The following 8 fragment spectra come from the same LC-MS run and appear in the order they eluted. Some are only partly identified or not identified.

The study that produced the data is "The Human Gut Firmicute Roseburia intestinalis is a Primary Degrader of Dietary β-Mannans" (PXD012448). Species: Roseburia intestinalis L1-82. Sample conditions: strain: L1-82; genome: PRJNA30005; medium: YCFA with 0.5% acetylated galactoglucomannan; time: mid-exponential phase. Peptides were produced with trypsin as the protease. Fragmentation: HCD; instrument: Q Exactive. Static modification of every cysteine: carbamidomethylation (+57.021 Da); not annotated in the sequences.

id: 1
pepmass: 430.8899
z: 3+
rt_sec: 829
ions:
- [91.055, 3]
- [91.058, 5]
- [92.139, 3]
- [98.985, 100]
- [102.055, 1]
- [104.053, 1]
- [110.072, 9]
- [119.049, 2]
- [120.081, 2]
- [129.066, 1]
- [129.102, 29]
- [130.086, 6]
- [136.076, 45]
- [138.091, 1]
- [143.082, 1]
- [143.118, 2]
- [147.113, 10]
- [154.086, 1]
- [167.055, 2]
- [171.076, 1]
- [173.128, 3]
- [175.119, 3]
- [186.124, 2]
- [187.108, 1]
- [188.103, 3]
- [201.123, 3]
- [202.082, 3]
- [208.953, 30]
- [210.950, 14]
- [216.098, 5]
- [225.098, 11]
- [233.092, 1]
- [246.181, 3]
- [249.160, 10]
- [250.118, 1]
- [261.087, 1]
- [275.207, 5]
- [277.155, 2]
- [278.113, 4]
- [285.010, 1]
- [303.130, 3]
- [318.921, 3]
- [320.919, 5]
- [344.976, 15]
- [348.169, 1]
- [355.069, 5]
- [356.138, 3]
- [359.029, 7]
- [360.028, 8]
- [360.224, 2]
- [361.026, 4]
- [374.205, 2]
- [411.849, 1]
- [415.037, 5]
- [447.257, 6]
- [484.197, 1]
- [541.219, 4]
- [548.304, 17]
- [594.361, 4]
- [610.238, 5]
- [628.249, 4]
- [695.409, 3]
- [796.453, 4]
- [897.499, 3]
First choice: SHMGAGSITSNVK isolated at M+2
Reliability: 90%
Elemental formula: C52H89N17O19S; Bond coverage: 10 of 12
Fragment assignments: 129.102 y1-H2O+; 548.304 y5+; 225.098 b2+; 147.113 y1+; 110.072 immonium H; 130.086 y1-NH3+; 447.257 y4+; 610.238 b7-H2O+; 628.249 b7+; 541.219 b6+; 356.138 b3+; 246.181 y2+; 360.224 y3+; 104.053 immonium M; 484.197 b5+

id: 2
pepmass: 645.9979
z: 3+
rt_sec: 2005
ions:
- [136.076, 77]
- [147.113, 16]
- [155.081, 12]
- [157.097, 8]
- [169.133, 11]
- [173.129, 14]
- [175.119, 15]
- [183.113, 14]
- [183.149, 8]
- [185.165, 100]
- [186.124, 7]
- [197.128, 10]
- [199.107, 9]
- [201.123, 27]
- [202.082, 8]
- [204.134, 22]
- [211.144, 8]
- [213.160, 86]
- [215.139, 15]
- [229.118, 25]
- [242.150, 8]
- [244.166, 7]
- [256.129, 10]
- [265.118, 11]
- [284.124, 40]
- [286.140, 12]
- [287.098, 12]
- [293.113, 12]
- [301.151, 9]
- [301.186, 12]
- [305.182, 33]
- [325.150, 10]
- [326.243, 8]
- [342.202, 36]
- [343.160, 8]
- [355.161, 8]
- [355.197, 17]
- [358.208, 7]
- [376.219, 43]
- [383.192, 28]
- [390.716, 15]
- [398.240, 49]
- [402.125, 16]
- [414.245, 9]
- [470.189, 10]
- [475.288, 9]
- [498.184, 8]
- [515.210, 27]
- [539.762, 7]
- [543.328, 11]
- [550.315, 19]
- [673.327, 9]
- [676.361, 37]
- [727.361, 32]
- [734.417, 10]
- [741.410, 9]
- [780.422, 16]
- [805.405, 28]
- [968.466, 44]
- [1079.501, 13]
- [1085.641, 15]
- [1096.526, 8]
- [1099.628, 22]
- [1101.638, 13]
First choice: IVLN(+0.98)GNDLQYESNVATGK
Reliability: 80%
Other possibilities: IVLNGN(+0.98)DLQYESNVATGK - 15%
The doubt is over which residue is modified.
Taxon: Roseburia intestinalis
Fragment assignments under the best match: 185.165 a2+; 213.160 b2+; 136.076 immonium Y; 968.466 y9+; 376.219 y4+; 676.361 y7+; 305.182 y3+; 727.361 b7+; 805.405 y8+; 201.123 int(LN(+0.98)-CO); 229.118 int(LN(+0.98)); 204.134 y2+; 402.125 int(N(+0.98)GND); 147.113 y1+; 1079.501 y10-NH3+; 286.140 int(LN(+0.98)G); 287.098 int(N(+0.98)GN); 293.113 int(YE); 265.118 int(YE-CO); 475.288 y5+; 301.151 int(SNV); 202.082 int(SN); 1096.526 y10+; 242.150 int(LQ); 343.160 int(NDL); 326.243 b3+; 539.762 y10-H2O++; 186.124 y2-H2O+; 358.208 y4-H2O+

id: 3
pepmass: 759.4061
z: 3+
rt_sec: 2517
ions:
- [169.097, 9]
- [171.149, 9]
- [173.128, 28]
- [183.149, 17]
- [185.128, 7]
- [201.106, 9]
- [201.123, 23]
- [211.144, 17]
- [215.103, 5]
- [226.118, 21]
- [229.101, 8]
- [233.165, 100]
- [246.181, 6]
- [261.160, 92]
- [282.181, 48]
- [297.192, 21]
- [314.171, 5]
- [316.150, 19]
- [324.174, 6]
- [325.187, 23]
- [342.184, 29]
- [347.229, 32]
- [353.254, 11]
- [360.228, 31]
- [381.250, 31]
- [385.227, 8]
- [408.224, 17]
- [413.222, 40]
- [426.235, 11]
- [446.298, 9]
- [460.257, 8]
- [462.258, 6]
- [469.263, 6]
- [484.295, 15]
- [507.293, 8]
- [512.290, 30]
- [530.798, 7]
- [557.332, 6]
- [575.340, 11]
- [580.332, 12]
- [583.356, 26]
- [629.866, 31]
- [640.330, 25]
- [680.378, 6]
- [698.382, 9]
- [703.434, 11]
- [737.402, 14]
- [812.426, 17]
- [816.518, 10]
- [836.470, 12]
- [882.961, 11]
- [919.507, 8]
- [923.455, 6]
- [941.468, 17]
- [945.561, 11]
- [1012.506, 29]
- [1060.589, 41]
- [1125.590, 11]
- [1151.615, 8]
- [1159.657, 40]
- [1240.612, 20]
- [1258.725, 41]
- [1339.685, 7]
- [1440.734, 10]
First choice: MPIAVPAGVTVDIAENN(+0.98)HVTVK
Reliability: 95%
Elemental formula: C100H166N26O32S; Bond coverage: 18 of 21; Taxon: Roseburia intestinalis
Fragment assignments: 282.181 int(PIA); 413.222 b4+; 347.229 y3+; 381.250 int(PIAV); 512.290 b5+; 1012.506 y9+; 342.184 b3+; 583.356 y5+; 325.187 int(VPAG); 226.118 int(PAG); 1240.612 y11+; 316.150 int(TVD); 812.426 y7+; 941.468 y8+; 484.295 a5+; 737.402 b8+; 836.470 b9+; 1125.590 y10+; 882.961 y17++; 426.235 int(PAGVT); 1440.734 y13+; 446.298 y4+; 698.382 y6+; 201.106 a2+; 385.227 a4+; 229.101 b2+; 1151.615 b12+; 919.507 b10-H2O+; 1339.685 y12+; 680.378 b7+; 324.174 b3-H2O+; 923.455 y8-H2O+; 246.181 y2+; 314.171 int(IAE)

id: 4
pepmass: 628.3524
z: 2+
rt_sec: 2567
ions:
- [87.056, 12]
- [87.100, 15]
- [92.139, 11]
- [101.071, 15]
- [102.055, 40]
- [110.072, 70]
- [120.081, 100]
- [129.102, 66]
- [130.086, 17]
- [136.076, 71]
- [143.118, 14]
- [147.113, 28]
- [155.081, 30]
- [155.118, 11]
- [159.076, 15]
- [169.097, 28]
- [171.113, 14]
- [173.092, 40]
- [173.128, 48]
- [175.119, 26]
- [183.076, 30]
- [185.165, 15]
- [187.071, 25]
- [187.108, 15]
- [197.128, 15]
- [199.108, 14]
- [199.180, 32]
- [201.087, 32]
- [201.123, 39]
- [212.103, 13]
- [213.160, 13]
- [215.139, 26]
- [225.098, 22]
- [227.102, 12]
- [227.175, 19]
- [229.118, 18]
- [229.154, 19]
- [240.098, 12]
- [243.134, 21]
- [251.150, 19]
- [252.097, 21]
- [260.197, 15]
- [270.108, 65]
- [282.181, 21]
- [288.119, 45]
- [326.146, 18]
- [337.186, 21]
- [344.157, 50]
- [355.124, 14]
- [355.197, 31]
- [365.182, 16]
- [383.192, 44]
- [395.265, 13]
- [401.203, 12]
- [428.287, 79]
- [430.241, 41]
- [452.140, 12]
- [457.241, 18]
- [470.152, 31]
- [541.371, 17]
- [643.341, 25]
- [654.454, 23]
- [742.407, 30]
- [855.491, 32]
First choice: EGADDILLPAIK isolated at M+1
Reliability: 99%
Elemental formula: C56H95N13O19; Bond coverage: 6 of 11; Taxon: Roseburia intestinalis
Fragment assignments: 428.287 y4+; 129.102 y1-H2O+; 102.055 a1+; 470.152 b5-H2O+; 147.113 y1+; 187.071 b2+; 654.454 y6+; 541.371 y5+; 130.086 y1-NH3+; 159.076 a2+; 260.197 y2+; 355.124 b4-H2O+; 240.098 b3-H2O+

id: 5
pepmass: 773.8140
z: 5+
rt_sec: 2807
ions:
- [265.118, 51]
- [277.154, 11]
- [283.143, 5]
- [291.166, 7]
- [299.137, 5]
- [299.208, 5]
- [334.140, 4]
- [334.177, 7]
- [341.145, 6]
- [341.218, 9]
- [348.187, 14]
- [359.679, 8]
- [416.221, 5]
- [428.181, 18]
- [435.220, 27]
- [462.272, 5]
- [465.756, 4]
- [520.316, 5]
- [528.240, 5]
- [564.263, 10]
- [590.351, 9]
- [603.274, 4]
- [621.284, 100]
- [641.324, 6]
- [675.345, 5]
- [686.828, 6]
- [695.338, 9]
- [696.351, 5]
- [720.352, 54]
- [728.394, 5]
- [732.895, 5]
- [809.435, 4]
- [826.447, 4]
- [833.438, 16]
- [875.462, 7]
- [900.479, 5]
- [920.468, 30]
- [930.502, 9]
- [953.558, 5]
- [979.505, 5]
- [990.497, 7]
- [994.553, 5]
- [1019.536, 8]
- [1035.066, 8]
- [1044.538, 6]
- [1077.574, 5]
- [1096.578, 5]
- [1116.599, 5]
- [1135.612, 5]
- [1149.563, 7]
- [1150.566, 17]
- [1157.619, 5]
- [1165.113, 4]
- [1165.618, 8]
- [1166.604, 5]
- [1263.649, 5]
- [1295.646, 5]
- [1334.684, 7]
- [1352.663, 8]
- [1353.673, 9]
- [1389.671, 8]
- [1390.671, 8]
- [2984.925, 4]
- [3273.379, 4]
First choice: TYYLGKPNELEILHGINLTVNKGEFVSIVGESGSGK isolated at M+2
Reliability: 85%
Elemental formula: C174H276N44O55; Bond coverage: 16 of 35
Fragment assignments: 621.284 y7+; 720.352 y8+; 265.118 b2+; 920.468 y10+; 435.220 y5+; 428.181 b3+; 833.438 y9+; 348.187 y4+; 277.154 int(YL); 564.263 y6+; 341.218 int(INL); 1353.673 y14+ M+1; 1019.536 y11+; 1352.663 y14+; 1165.618 y23++ M+1; 291.166 y3+; 334.177 int(YLG); 341.145 int(PNE); 462.272 int(YLGK); 1166.604 y12+; 1295.646 y13+; 696.351 int(PNELEI); 299.208 int(LGK); 1096.578 y22++; 603.274 y7-H2O+; 1165.113 y23++; 334.140 int(GEF)

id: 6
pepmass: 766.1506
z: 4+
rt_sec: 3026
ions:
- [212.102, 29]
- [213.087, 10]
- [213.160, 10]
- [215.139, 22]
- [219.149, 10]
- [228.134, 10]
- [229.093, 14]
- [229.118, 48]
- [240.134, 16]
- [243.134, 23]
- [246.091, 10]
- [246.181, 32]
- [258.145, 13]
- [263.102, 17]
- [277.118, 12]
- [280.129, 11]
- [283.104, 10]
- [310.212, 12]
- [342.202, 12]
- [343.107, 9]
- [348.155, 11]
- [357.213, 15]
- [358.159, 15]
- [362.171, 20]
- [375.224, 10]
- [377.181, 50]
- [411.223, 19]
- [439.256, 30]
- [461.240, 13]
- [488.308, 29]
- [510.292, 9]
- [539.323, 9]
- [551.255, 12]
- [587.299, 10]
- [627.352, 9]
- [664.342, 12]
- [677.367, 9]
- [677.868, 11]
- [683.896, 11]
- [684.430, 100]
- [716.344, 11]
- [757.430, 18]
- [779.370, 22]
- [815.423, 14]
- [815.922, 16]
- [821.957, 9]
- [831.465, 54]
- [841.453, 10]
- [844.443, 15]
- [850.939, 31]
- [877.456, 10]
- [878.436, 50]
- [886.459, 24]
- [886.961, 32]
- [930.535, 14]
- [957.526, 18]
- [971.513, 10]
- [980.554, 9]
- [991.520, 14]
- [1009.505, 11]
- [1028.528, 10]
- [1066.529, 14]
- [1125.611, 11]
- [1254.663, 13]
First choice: VEEKTEKPALEVFEAAMNNVM(+15.99)PVLEVK isolated at M+1
Reliability: 80%
Other possibilities: VEEKTEKPALEVFEAAMN(+0.98)NVM(+15.99)PVLEVK - 10%; VEEKTEKPALEVFEAAMNN(+0.98)VM(+15.99)PVLEVK - 5%
A deamidated peptide is hard to tell from a heavier isotope of the unmodified one.
Taxon: Roseburia intestinalis
Fragment assignments under the best match: 684.430 y6+; 831.465 y7+; 229.118 b2+; 886.961 b16++ M+1; 246.181 y2+; 850.939 b15++; 439.256 int(PVLE); 488.308 y4+; 886.459 b16++; 411.223 int(PALE); 815.922 b14++ M+1; 844.443 b7+; 358.159 b3+; 357.213 y3-H2O+; 815.423 b14++; 930.535 y8+; 1254.663 b11+; 342.202 int(LEV); 310.212 int(PVL); 348.155 int(FEA); 1125.611 b10+; 716.344 b6+; 677.868 b12++ M+1; 375.224 y3+; 877.456 b16-H2O++; 587.299 b5+; 677.367 b12++; 510.292 int(PALEV)

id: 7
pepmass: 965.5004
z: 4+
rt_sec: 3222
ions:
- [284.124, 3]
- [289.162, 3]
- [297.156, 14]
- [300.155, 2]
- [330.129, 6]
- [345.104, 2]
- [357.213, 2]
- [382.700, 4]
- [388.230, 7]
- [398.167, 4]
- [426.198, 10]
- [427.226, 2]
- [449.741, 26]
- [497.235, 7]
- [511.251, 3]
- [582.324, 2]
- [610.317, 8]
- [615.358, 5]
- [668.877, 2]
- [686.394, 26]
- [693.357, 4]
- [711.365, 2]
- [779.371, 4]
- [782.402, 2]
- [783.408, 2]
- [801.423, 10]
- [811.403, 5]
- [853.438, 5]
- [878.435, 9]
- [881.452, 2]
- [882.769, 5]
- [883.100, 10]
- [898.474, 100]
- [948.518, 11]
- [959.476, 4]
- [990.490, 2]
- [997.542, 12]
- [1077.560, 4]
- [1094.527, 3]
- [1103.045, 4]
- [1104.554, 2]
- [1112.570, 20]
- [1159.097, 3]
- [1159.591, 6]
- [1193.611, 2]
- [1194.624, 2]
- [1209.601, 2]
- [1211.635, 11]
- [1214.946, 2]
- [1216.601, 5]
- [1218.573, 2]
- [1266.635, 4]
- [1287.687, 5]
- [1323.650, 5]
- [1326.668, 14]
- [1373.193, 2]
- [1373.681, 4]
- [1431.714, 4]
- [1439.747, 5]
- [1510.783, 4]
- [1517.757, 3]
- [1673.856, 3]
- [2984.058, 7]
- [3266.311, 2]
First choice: TIPQAEALTAALEKIN(+0.98)EKM(+15.99)DYAIDVDVPDANIVNR isolated at M+1
Reliability: 50%
Other possibilities: TIPQAEALTAALEKINEKM(+15.99)DYAIDVDVPDANIVNR isolated at M+2 - 40%
A deamidated peptide is hard to tell from a heavier isotope of the unmodified one.
Taxon: Roseburia intestinalis
Fragment assignments under the best match: 898.474 y8+; 449.741 y8++; 686.394 y6+; 1112.570 y10+; 1326.668 y12+; 297.156 int(PQA); 997.542 y9+; 1211.635 y11+; 801.423 y7+; 426.198 int(PQAE); 610.317 int(PQAEAL); 388.230 y3+; 497.235 int(PQAEA); 330.129 int(DVD); 615.358 y5+; 1439.747 y13+; 693.357 b7-H2O+; 1510.783 y14+; 398.167 int(PDAN); 1431.714 y25++; 284.124 int(PDA); 289.162 y2+; 1517.757 y27++; 511.251 int(PDANI); 1673.856 y15+; 881.452 y8-NH3+; 711.365 b7+; 357.213 int(KIN(+0.98)); 300.155 int(AID)

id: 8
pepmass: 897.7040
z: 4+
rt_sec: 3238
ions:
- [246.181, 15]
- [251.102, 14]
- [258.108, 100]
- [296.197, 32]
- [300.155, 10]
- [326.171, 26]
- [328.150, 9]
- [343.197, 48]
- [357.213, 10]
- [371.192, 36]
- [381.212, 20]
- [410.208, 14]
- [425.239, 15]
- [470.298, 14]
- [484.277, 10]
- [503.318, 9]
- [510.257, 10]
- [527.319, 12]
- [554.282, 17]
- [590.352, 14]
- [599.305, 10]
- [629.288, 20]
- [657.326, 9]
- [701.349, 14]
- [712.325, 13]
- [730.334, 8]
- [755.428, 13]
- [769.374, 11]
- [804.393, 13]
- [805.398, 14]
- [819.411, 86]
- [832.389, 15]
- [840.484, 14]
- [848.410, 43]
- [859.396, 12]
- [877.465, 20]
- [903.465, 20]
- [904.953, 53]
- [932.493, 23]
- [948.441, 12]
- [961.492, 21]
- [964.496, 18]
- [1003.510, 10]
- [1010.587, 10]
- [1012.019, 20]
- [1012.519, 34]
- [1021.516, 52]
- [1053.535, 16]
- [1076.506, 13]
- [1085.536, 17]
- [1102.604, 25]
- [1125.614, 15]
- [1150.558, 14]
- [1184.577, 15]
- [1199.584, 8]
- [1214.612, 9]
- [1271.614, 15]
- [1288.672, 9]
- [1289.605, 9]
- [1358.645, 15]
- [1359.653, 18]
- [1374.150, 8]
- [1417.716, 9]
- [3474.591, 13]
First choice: AADILDKLGIDYEM(+15.99)TIISAHREPDVFFEYAK isolated at M+1
Reliability: 99%
Elemental formula: C163H248N38O51S; Bond coverage: 19 of 30; Taxon: Roseburia intestinalis
Fragment assignments: 258.108 b3+; 904.953 y15++; 343.197 a4+; 848.410 y14++; 371.192 b4+; 1012.519 y17++ M+1; 961.492 y16++; 1012.019 y17++; 381.212 y3+; 903.465 y7+; 1085.536 y18++; 1053.535 y18-CH4SO++; 1125.614 b11+; 805.398 y6+ M+1; 470.298 int(ILDK); 840.484 b8+; 804.393 y6+; 769.374 y12++; 1010.587 b10+; 510.257 y4+; 357.213 int(LDK); 484.277 b5+; 1003.510 y17-NH3++; 300.155 int(ADI); 599.305 b6+; 1288.672 b12+; 657.326 y5+; 1417.716 b13+; 1374.150 y23++